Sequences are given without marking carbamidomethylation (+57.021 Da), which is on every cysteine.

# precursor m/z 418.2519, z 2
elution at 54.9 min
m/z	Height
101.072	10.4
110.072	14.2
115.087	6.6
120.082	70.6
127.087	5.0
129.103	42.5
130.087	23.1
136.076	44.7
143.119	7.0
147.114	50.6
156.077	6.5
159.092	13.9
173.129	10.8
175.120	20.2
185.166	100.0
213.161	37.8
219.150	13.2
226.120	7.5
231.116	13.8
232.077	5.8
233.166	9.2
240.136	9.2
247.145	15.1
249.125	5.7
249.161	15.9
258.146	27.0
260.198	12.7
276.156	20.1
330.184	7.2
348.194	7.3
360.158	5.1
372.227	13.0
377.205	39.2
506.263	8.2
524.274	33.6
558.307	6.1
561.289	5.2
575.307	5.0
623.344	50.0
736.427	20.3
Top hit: VLVFTEK
Probability: 99%
Other possibilities: nothing close
Modified residues: none
Precursor error: +5.0 ppm
Backbone bonds with an ion: 6 of 6
Protein's organism: Candida albicans
Assigned peaks: Imm-F = 120.082; y1-H2O = 129.103; y1-NH3 = 130.087; y1 = 147.114; a2 = 185.166; b2 = 213.161; internal-VF-CO = 219.150; internal-FT-H2O = 231.116; internal-VF = 247.145; internal-FT = 249.125; y2-H2O = 258.146; y2 = 276.156; internal-VFT-H2O = 330.184; internal-VFT = 348.194; y3 = 377.205; y4-H2O = 506.263; y4 = 524.274; y5 = 623.344; y6 = 736.427

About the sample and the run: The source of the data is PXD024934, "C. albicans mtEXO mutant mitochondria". The sample was obtained from Candida albicans. Conditions of this sample: material: isolated mitochondria; extract: FASP trypsin digest. Digestion protease: trypsin. MS2 spectra: HCD, acquired on LTQ Orbitrap Elite.